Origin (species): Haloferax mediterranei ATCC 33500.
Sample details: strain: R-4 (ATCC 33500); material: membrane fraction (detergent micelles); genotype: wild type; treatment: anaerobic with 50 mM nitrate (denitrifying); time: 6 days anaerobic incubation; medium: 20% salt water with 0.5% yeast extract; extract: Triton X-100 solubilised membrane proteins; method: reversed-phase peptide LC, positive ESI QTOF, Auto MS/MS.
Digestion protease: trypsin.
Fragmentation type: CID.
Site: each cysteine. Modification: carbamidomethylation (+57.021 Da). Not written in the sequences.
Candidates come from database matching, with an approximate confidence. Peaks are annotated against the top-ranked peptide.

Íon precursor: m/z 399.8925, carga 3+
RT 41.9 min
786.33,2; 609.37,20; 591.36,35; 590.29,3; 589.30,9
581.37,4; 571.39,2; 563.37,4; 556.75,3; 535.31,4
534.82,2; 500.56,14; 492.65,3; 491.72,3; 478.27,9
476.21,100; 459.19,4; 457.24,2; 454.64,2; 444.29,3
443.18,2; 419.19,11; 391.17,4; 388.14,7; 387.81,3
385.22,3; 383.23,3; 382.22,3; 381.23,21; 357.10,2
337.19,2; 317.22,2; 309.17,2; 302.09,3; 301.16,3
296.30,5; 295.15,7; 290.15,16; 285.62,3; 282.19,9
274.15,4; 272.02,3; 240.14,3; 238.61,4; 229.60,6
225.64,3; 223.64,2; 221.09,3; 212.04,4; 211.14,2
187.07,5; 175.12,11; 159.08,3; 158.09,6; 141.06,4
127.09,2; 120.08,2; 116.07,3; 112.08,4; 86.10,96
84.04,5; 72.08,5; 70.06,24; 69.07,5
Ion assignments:
* 70.06 = P immonium
* 84.04 = E-H2O immonium
* 86.10 = L/I immonium
* 158.09 = y1-NH3
* 159.08 = internal GE-CO
* 175.12 = y1
* 187.07 = internal GE
* 229.60 = y4-H2O++
* 238.61 = y4++
* 290.15 = y2
* 295.15 = y5++
* 381.23 = b3-H2O
* 419.19 = y3
* 459.19 = y4-NH3
* 476.21 = y4
* 478.27 = y8++
* 589.30 = y5
* 591.36 = b5-H2O
* 609.37 = b5
Rank 1: ELRPLIGEDR 99%
PTMs: none | Elemental formula: C51H88N16O17 | Calculated mass: 1196.6513 Da | Bond coverage: 6 of 9 | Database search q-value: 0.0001